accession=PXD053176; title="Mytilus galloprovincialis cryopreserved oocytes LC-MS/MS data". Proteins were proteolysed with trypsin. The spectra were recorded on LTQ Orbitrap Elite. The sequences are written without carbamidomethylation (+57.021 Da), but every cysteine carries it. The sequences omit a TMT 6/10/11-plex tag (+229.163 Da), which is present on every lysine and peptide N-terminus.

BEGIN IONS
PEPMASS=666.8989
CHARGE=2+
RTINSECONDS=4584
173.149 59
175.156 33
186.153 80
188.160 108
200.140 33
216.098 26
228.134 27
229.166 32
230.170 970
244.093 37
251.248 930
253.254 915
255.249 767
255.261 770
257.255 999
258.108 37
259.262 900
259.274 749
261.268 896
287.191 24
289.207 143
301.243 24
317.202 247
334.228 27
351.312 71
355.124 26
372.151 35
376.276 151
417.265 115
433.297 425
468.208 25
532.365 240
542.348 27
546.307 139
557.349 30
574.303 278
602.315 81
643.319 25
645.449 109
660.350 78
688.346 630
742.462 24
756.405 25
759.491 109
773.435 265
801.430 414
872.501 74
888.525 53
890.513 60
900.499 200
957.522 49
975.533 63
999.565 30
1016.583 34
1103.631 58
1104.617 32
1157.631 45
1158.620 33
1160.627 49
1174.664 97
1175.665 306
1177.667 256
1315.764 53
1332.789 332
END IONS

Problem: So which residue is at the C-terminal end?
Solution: Lysine, K.

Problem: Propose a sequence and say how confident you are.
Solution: SQENLVGK
Certainty: confident

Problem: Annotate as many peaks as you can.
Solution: 230.17 = intact tag, 289.21 = a1, 317.20 = b1, 372.15 = int QEN, 376.28 = y1, 417.27 = a2, 433.30 = y2, 532.37 = y3, 546.31 = a3, 574.30 = b3, 645.45 = y4, 660.35 = a4, 688.35 = b4, 742.46 = y5-17, 759.49 = y5, 773.44 = a5, 801.43 = b5, 872.50 = a6, 900.50 = b6, 957.52 = b7, 999.57 = y7-17, 1332.79 = p

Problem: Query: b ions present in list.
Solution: b1, b3, b4, b5, b6 and b7.